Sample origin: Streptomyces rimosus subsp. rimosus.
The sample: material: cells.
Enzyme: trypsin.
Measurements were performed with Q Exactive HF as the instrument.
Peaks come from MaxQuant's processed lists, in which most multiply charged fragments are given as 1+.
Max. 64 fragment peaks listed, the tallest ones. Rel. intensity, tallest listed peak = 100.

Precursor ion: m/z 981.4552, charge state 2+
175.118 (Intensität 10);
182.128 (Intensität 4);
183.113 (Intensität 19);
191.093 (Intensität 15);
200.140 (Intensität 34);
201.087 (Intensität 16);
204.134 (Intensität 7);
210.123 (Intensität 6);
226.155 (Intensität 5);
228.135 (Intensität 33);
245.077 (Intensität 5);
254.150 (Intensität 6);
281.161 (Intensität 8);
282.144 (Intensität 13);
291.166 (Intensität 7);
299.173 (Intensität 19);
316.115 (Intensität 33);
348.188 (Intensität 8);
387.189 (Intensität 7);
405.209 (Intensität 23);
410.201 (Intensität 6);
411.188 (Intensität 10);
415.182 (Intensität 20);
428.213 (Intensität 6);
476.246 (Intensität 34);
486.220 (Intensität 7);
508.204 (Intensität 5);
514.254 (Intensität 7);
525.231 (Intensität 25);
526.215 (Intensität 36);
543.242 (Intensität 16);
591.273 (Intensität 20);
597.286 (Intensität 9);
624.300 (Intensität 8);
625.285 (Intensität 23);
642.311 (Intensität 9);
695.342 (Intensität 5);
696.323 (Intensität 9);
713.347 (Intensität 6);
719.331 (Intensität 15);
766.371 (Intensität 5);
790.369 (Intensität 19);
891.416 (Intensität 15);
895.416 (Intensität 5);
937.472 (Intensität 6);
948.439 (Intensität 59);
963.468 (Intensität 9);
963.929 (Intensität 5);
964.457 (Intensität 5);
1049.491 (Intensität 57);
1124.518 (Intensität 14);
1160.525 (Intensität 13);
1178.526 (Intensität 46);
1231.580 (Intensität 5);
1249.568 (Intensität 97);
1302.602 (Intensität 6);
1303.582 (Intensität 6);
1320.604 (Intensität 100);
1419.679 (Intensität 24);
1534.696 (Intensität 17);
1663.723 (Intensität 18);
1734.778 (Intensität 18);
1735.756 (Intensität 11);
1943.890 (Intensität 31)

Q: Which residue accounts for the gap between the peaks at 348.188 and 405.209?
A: The separation is 57.021, consistent with glycine (G) at residue mass 57.021.

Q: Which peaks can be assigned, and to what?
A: y2 (204.13) | y3 (291.17) | y4 (348.19) | y5 (405.21) | y6 (476.25) | y7 (591.27) | y8 (719.33) | y9 (790.37) | y10 (891.42) | y11 (948.44) | y12 (1049.49) | y13 (1178.53) | y14 (1249.57) | y14 2+ (625.29) | y15 (1320.60) | y16 (1419.68) | y17 (1534.70) | y19 (1734.78) | b2 (228.14) | b3 (299.17) | b4 (428.21) | b5 (543.24) | b6 (642.31) | b7 (713.35) | y13-H2O (1160.53) | y15-H2O (1302.60) | y15-NH3 (1303.58) | b2-H2O (210.12) | b3-H2O (281.16) | b3-NH3 (282.14) | b4-H2O (410.20) | b4-NH3 (411.19) | b5-H2O (525.23) | b5-NH3 (526.22) | b6-H2O (624.30) | b7-H2O (695.34) | b7-NH3 (696.32) | b8-H2O (766.37) | b9-H2O (895.42) | a2 (200.14) | internal AE (201.09) | internal ED (245.08) | internal AED (316.12) | internal VAED (415.18)

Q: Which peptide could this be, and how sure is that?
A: QVAEDVAAETGTAQDAGGSGK (99%)

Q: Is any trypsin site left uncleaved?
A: Zero missed sites.

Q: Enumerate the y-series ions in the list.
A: y2, y3, y4, y5, y6, y7, y8, y9, y10, y11, y12, y13, y14, y15, y16, y17 and y19.

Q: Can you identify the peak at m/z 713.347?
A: At m/z 713.347 the ion is b7, which denotes the first 7 residues (QVAEDVA), charge 1+.

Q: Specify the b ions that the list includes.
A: b2, b3, b4, b5, b6 and b7.